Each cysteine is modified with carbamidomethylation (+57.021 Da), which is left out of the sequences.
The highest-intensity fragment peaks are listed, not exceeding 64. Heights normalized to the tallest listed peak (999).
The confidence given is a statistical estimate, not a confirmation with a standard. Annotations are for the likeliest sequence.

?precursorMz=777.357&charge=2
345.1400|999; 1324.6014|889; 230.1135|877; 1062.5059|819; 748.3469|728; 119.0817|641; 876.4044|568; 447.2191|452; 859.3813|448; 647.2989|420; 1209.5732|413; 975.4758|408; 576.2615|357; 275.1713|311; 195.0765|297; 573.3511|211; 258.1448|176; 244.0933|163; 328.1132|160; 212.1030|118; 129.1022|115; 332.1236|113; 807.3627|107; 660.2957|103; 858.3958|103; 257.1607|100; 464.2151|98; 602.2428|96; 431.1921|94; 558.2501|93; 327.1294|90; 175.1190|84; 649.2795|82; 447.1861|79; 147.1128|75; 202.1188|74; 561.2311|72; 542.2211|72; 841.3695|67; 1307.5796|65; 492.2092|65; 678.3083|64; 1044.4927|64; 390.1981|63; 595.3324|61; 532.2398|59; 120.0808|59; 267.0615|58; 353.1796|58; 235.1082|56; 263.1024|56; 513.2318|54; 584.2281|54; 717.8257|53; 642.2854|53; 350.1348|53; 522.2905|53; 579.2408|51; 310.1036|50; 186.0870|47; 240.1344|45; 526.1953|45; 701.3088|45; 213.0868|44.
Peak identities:
mz,ion
147.1128,y1 +K
275.1713,y2 +Q
390.1981,y3 +D
447.2191,y4 +G
576.2615,y5 +E
647.2989,y6 +A
748.3469,y7 +T
876.4044,y8 +Q
975.4758,y9 +V
1062.5059,y10 +S
1209.5732,y11 +F
1324.6014,y12 +D
230.1135,b2 +TQ
345.1400,b3 +D
492.2092,b4 +F
579.2408,b5 +S
678.3083,b6 +V
129.1022,y1-H2O
257.1607,y2-H2O
258.1448,y2-NH3
558.2501,y5-H2O
858.3958,y8-H2O
859.3813,y8-NH3
1044.4927,y10-H2O
1307.5796,y12-NH3
717.8257,y13-H2O^2
212.1030,b2-H2O
213.0868,b2-NH3
327.1294,b3-H2O
328.1132,b3-NH3
561.2311,b5-H2O
660.2957,b6-H2O
202.1188,a2
464.2151,a4
235.1082,int FS
244.0933,int QD
263.1024,int DF
332.1236,int DFS-H2O
350.1348,int DFS
120.0808,imm F
Matches:
1. TQDFSVQTAEGDQK - 0.99
Mods: none | Chemical formula: C64H100N18O27 | Observed mass: 1552.699 Da

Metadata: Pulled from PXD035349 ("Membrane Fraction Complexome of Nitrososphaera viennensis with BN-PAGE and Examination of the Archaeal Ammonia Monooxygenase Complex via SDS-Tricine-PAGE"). The material is from Nitrososphaera viennensis EN76. Proteins were proteolysed with trypsin. Spectrometer: Q Exactive HF. Note that fragments of known charge are reported as if singly charged.